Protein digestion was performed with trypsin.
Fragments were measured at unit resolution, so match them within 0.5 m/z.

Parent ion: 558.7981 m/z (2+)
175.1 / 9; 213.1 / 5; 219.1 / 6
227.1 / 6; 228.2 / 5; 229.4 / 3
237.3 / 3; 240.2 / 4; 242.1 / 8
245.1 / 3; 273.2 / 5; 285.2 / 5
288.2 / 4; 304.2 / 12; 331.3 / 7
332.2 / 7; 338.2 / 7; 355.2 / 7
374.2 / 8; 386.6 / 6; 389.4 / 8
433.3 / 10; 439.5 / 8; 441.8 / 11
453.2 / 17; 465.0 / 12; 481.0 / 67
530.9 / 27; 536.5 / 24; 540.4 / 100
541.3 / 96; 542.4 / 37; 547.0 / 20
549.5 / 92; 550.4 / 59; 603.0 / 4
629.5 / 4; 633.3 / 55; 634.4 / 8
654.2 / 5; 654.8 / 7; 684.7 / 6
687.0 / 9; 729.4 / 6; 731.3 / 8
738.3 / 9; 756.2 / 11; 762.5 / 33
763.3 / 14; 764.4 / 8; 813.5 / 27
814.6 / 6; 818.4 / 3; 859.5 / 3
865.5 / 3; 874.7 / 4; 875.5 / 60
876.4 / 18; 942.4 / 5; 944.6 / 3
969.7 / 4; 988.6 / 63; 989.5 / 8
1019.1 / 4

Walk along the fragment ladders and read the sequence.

Precursor m/z 558.7981 at 2+ works out to 1115.582 Da neutral mass.

y series (read from the C-terminus; start 19.018, water plus a proton):
y1 175.1: +156.1 = R
y2 304.2: +129.1 = E
y3 433.3: +129.1 = E
y5 633.3: +200.0 = a gap that may be A + E, or L/I + S, or T + V (this step gives no order)
y6 762.5: +129.2 = E
y7 875.5: +113.0 = L/I
y8 988.6: +113.1 = L/I
From: last y ion; to: whole peptide (MH+); difference: 128.0 = K/Q

Starting from a proton (1.007), the b series reads from the N-terminus:
b2 242.1: +241.1 = a gap that may be K/Q + L/I (this step gives no order)
b3 355.2: +113.1 = L/I
b(n) 813.5: +458.3 = a gap, not read here
b(n) 942.4: +128.9 = E
End of the b ladder to MH+ - H2O: 156.2 = R

Combined: (K/Q)LLE[gap 200.0]EER. These steps give only the mass of each gap. I and L are not distinguished.

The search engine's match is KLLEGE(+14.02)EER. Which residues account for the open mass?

Gap 200.0 -> GE(+14.02) (200.080)
The whole peptide comes to 1115.582 Da, against 1115.582 measured.

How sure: high
Peak assignments: y1 (175.1); b2 (242.1); y2 (304.2); b3-NH3 (338.2); b3 (355.2); y3 (433.3); p-H2O²⁺ (549.5); y5 (633.3); y5 isotope (634.4); y6 (762.5); y6 isotope (763.3); b7 (813.5); b7 isotope (814.6); y7 (875.5); y7 isotope (876.4); b8 (942.4); y8 (988.6); y8 isotope (989.5)